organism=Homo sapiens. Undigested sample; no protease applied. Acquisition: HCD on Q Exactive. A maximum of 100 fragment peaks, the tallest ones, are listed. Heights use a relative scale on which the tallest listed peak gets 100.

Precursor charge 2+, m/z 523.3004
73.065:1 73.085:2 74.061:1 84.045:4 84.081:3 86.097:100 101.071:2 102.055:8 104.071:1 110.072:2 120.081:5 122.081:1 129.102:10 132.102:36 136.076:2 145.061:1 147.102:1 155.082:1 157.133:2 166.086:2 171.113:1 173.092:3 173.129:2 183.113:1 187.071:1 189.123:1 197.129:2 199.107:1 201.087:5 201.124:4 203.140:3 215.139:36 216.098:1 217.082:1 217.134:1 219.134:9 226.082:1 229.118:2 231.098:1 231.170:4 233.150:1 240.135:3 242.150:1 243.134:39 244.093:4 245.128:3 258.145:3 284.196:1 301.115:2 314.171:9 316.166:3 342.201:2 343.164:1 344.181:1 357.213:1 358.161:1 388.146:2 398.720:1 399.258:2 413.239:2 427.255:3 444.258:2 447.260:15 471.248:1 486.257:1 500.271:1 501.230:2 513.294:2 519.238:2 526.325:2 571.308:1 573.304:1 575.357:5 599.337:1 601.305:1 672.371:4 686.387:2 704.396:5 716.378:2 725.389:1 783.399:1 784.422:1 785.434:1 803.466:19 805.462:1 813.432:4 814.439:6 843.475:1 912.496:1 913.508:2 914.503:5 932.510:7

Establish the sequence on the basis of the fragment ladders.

Precursor (2+) at m/z 523.3004: neutral mass 1044.586 Da.

From a start of water plus a proton (19.018), the y ions read from the C-terminal end:
y1 132.102: +113.084 = L/I
y2 203.140: +71.038 = A
y4 447.260: +244.120 = a mass that would fit F + P, or L/I + M
y5 575.357: +128.097 = K
y6 704.396: +129.039 = E
y7 803.466: +99.070 = V
y8 932.510: +129.044 = E
Remainder from the last y ion to MH+: 113.08 = L/I

With a proton (1.007) as the starting point, the b ladder from the N-terminus reads:
b2 243.134: +242.127 = a mass that would fit E + L/I, or K + N
b3 342.201: +99.067 = V
b4 471.248: +129.047 = E
b5 599.337: +128.089 = K
b7 843.475: +244.138 = a mass that would fit F + P, or L/I + M
b8 914.503: +71.028 = A
What is left from the last b ion to MH+ less water: 113.08 = L/I

These steps get as far as LEVEK[244.138 Da]AL, leaving the gaps open. L stands for leucine or isoleucine, which have the same mass.

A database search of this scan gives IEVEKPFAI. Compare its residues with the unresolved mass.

PF accounts for the 244.138 gap (calc. 244.121).
Peptide mass: 1044.586 Da (calculated).

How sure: 99%
What each peak is: 84.045 E-H2O immonium | 84.081 K-NH3 immonium | 86.097 L/I immonium | 102.055 E immonium | 120.081 F immonium | 132.102 y1 | 201.124 internal EV-CO | 203.140 y2 | 215.139 a2 | 217.134 internal PF-CO | 229.118 internal EV | 240.135 internal EK-H2O | 243.134 b2 | 245.128 internal PF | 258.145 internal EK | 316.166 internal PFA | 342.201 b3 | 357.213 internal VEK | 358.161 internal EVE | 444.258 internal KPFA | 447.260 y4 | 471.248 b4 | 486.257 internal EVEK | 575.357 y5 | 599.337 b5 | 686.387 y6-H2O | 704.396 y6 | 803.466 y7 | 843.475 b7 | 914.503 b8 | 932.510 y8